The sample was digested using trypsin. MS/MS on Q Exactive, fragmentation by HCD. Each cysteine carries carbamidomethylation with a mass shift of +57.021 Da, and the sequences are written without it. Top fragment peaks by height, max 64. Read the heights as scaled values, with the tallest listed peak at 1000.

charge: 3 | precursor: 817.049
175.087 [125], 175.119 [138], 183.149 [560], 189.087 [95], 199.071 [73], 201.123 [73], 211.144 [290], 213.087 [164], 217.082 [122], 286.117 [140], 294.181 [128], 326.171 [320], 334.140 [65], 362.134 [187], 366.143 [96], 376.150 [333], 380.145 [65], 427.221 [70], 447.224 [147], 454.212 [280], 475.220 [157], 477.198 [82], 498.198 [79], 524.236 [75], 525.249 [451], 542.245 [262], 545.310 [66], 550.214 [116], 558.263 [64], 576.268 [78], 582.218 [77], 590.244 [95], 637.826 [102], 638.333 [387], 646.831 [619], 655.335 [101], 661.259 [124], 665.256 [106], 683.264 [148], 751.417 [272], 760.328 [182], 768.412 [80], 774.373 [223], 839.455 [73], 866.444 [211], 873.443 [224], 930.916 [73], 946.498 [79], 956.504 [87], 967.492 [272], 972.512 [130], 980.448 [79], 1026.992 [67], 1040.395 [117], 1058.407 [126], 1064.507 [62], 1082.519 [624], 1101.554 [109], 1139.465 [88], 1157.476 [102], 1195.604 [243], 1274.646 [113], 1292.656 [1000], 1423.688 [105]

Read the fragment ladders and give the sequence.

Given a precursor m/z of 817.049 and a charge of 3+, the neutral mass equals 2448.125 Da.

The y series is read from the C-terminus and starts from water plus a proton (19.018):
y2 294.181: +275.163 = a gap consistent with F + K
y3 454.212: +160.031 = C(+57.02)
y4 525.249: +71.037 = A
y5 638.333: +113.084 = L/I
y6 751.417: +113.084 = L/I
y7 866.444: +115.027 = D
y8 967.492: +101.048 = T
y9 1082.519: +115.027 = D
y10 1195.604: +113.085 = L/I
y11 1292.656: +97.052 = P
MH+ exceeds the last y ion by 1156.48, corresponding to an unassigned stretch

The b ions, taken from the N-terminus, build up from a proton (1.007):
b2 217.082: +216.075 = a gap consistent with D + T, or E + S
b3 380.145: +163.063 = Y
b? 582.218: +202.073 = a gap consistent with A + M, or D + S
b? 683.264: +101.046 = T
b? 1058.407: +375.143 = an unassigned stretch
b? 1157.476: +99.069 = V

Sequence with mass gaps: (216.075 Da)Y(202.073 Da)T(375.143 Da)VPLDTDLLAC(275.163 Da). Leu and Ile weigh the same, so both are written L.

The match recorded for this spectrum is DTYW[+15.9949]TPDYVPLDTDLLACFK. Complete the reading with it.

DT weighs 216.075, for the gap of 216.075.
W[+15.9949] weighs 202.074, for the gap of 202.073.
PDY weighs 375.143, for the gap of 375.143.
FK weighs 275.163, for the gap of 275.163.
Peptide mass: 2448.120 Da (calculated).

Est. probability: 90%
Peak labels:
  183.149 int(PL-28)
  189.087 a2
  199.071 b2-18
  211.144 int(PL)
  213.087 int(PD)
  217.082 b2
  294.181 y2
  326.171 int(PLD)
  362.134 b3-18
  366.143 int(YW[+15.9949])
  376.150 int(PDY)
  380.145 b3
  427.221 int(PLDT)
  454.212 y3
  475.220 int(PDYV)
  477.198 int(TPDY)
  525.249 y4
  542.245 int(PLDTD)
  582.218 b4
  637.826 y11-18(2+)
  638.333 y5
  646.831 y11(2+)
  665.256 b5-18
  683.264 b5
  751.417 y6
  866.444 y7
  967.492 y8
  1026.992 y17-17(2+)
  1040.395 b8-18
  1058.407 b8
  1064.507 y9-18
  1082.519 y9
  1139.465 b9-18
  1157.476 b9
  1195.604 y10
  1274.646 y11-18
  1292.656 y11